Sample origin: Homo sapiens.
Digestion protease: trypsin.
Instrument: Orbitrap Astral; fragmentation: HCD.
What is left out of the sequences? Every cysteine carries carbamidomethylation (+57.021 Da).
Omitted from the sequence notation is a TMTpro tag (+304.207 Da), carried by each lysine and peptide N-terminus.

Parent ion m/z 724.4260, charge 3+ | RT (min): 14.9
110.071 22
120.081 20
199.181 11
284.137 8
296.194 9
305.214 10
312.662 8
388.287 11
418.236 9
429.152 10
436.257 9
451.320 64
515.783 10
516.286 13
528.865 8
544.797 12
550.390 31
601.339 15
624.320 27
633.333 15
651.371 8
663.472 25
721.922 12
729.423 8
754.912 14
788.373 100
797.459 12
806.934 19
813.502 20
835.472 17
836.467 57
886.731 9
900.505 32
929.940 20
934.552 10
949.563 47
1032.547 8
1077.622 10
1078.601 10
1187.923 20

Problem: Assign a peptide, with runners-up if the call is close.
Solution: MMGVLLQCSAILVK
Estimated confidence: 99%

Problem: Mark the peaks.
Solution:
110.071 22 unassigned
120.081 20 unassigned
199.181 11 unassigned
284.137 8 unassigned
296.194 9 unassigned
305.214 10 tag ion
312.662 8 unassigned
388.287 11 unassigned
418.236 9 unassigned
429.152 10 unassigned
436.257 9 b1
451.320 64 y1
515.783 10 unassigned
516.286 13 unassigned
528.865 8 unassigned
544.797 12 unassigned
550.390 31 y2
601.339 15 unassigned
624.320 27 b3
633.333 15 unassigned
651.371 8 unassigned
663.472 25 y3
721.922 12 unassigned
729.423 8 unassigned
754.912 14 unassigned
788.373 100 unassigned
797.459 12 unassigned
806.934 19 unassigned
813.502 20 unassigned
835.472 17 unassigned
836.467 57 b5
886.731 9 unassigned
900.505 32 unassigned
929.940 20 unassigned
934.552 10 unassigned
949.563 47 b6
1032.547 8 unassigned
1077.622 10 b7
1078.601 10 unassigned
1187.923 20 unassigned

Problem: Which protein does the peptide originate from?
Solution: Glutamate decarboxylase 1 (GAD1, Q99259), residues 406 to 419.

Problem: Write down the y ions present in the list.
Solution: y1, y2 and y3.

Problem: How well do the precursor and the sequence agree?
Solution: Taking 724.4252 as the calculated m/z, the error equals +1.1 ppm.

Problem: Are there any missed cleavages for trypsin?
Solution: It has none.